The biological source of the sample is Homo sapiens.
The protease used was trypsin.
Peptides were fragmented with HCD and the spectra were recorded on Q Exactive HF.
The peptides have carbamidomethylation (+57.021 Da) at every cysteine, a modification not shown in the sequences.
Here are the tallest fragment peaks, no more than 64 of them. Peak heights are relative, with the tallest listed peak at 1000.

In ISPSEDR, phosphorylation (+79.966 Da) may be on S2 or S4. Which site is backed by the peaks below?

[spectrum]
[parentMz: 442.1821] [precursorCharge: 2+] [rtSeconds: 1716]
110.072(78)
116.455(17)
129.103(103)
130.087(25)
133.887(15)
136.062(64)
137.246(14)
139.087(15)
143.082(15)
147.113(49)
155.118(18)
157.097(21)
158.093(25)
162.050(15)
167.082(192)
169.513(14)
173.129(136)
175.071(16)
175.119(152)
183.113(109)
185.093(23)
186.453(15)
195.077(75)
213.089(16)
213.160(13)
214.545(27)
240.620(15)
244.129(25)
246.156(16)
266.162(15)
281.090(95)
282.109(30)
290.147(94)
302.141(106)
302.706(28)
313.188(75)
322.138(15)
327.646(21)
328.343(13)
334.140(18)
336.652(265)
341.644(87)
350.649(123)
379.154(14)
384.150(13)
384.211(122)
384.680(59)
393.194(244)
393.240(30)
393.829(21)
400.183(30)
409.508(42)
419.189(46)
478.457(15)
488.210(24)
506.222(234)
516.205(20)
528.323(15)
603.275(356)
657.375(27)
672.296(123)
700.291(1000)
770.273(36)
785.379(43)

Result: site S2, IS[Phospho]PSEDR. y5^2 at 302.141, y4 at 506.222 and y5 at 603.275 can be explained by S2 but not by S4.

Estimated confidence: near certain
Peak assignments: y1 = 175.119; y2 = 290.147; y3 = 419.189; y4 = 506.222; y5 = 603.275; y5^2 = 302.141; y6 = 770.273; b2 = 281.090; y1-NH3 = 158.093; y4-H2O = 488.210; y6-H3PO4 = 672.296; y6-H3PO4^2 = 336.652; b2-H3PO4 = 183.113; parent-H3PO4^2 = 393.194